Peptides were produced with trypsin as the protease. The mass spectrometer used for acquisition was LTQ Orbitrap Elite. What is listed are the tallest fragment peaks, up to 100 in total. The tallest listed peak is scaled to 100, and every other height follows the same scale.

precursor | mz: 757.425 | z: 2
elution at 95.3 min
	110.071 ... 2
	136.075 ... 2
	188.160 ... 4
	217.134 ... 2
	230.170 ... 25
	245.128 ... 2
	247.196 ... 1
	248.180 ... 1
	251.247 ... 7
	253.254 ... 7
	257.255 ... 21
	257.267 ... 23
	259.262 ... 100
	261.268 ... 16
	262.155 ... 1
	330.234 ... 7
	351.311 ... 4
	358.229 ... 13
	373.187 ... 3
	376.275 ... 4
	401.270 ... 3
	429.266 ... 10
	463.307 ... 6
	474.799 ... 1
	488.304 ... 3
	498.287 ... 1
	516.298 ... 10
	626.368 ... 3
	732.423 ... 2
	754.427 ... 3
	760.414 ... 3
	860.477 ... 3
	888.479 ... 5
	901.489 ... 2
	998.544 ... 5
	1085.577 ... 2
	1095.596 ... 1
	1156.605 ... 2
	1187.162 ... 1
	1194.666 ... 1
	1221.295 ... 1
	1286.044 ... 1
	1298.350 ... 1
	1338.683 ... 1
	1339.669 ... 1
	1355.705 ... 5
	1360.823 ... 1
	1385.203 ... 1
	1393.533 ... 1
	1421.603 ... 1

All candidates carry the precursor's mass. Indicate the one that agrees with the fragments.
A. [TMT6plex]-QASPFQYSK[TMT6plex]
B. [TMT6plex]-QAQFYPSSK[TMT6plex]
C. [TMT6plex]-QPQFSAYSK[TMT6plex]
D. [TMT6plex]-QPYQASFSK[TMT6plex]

The answer is A. Matched fragment ions of the b and y series: 13 for A, 6 for B, 6 for C and 4 for D.

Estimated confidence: 0.99
Matched peaks:
ion	m/z
y1	376.275
y2	463.307
y3	626.368
y4	754.427
y5	901.489
y6	998.544
y7	1085.577
y8	1156.605
b1	358.229
b2	429.266
b3	516.298
b5	760.414
b6	888.479
b3-H2O	498.287
a1	330.234
a2	401.270
a3	488.304
a5	732.423
a6	860.477
int(PFQ)	373.187
immonium Y	136.075
tag ion	230.170